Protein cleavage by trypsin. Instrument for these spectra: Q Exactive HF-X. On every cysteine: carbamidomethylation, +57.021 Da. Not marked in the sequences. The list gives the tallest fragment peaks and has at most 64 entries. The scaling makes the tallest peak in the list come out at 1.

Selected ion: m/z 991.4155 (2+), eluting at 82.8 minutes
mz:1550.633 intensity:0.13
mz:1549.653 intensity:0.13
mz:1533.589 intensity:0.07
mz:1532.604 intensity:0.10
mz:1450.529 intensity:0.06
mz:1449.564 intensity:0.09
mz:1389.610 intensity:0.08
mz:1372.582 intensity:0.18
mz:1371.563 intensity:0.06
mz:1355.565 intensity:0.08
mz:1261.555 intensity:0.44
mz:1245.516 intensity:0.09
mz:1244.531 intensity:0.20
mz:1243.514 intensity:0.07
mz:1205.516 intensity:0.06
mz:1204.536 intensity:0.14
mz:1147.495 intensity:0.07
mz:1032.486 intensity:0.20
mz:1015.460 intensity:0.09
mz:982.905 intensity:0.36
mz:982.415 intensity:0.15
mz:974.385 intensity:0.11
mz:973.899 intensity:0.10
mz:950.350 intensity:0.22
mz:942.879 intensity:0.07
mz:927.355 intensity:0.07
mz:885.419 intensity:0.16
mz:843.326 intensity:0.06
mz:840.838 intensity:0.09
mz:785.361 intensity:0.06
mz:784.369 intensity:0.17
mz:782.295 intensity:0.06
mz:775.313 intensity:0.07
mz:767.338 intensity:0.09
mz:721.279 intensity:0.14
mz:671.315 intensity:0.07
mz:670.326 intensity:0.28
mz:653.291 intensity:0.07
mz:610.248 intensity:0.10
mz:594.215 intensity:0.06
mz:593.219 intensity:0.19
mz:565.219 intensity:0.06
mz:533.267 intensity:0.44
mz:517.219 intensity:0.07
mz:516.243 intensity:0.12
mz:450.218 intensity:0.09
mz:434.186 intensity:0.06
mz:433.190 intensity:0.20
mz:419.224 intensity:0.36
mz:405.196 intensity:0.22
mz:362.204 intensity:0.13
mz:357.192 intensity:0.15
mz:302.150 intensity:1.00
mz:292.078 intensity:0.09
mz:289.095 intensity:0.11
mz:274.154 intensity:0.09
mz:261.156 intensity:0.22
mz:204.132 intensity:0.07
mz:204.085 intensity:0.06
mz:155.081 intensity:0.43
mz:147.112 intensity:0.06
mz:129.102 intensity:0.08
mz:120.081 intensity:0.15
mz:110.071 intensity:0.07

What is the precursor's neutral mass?
Taking the proton mass 1.00728 off the m/z and then multiplying by 2 gives 1980.816 Da.

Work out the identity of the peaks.
- 110.071: immonium H
- 120.081: immonium F
- 129.102: y1-H2O
- 147.112: y1
- 155.081: b2
- 204.132: y2
- 261.156: y3
- 274.154: a3
- 289.095: int. CQ
- 292.078: int. MC
- 302.150: b3
- 362.204: y4
- 405.196: a4
- 419.224: y5
- 433.190: b4
- 516.243: y6-NH3
- 533.267: y6
- 593.219: b5
- 670.326: y7
- 721.279: b6
- 767.338: y8-NH3
- 784.369: y8
- 840.838: y16++
- 885.419: y9
- 950.350: b9
- 982.415: p-H2O++
- 982.905: p-NH3++
- 1015.460: y10-NH3
- 1032.486: y10
- 1204.536: y12
- 1244.531: y13-NH3
- 1261.555: y13
- 1372.582: y14-NH3
- 1389.610: y14
- 1449.564: b13
- 1532.604: y15-NH3
- 1549.653: y15

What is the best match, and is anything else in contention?
PGFMCQGGDFTNHNGTGGK (secure, 99%)

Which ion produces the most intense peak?
The identity of the m/z 302.150 peak is b3: the first 3 residues (PGF), charge 1+.

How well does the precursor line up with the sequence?
m/z calculated: 991.4176. Resulting error: -2.1 ppm.